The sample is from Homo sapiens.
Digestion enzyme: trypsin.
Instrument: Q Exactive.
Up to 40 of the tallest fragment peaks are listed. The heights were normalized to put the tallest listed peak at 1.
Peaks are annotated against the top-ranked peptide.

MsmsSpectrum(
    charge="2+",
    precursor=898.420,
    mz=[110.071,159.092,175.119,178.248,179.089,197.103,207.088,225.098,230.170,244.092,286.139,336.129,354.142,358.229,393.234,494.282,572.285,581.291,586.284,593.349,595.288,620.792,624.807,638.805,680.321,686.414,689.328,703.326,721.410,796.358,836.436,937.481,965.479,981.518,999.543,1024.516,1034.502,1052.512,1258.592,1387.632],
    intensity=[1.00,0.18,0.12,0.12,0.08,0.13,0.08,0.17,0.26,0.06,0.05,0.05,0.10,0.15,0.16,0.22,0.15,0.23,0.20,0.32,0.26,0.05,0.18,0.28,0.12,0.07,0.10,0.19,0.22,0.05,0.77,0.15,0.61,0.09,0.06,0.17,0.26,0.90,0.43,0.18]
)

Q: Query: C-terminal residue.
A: Residue: serine (S).

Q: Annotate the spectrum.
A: b1 +[+229.1629]-Y = 393.234, b2 +T = 494.282, b3 +V = 593.349, b4 +Q = 721.410, b5 +D = 836.436, b6 +E = 965.479, b7 +S = 1052.512, b8++ +H = 595.288, b9++ +S = 638.805, b10++ +E = 703.326, b11++ +W = 796.358, b7-H2O = 1034.502, b8-H2O++ = 586.284, b9-H2O = 1258.592, b10-H2O = 1387.632, a6 = 937.481, a7 = 1024.516, int. SH-CO = 197.103, int. SH-H2O = 207.088, int. SH = 225.098, int. QD = 244.092, int. ESH-H2O = 336.129, int. ESH = 354.142, imm(H) = 110.071, imm(W) = 159.092, whole tag = 230.170

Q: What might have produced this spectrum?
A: [+229.1629]-YTVQDESHSEWVS
Conf.: 99%

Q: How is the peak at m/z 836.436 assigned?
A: m/z 836.436 is b5: the first 5 residues (YTVQD), charge 1+.

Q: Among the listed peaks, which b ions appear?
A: b1, b2, b3, b4, b5, b6, b7, b8, b9, b10 and b11.

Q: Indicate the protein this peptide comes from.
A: Small ribosomal subunit protein RACK1 (RACK1, P63244), residues 140 to 152.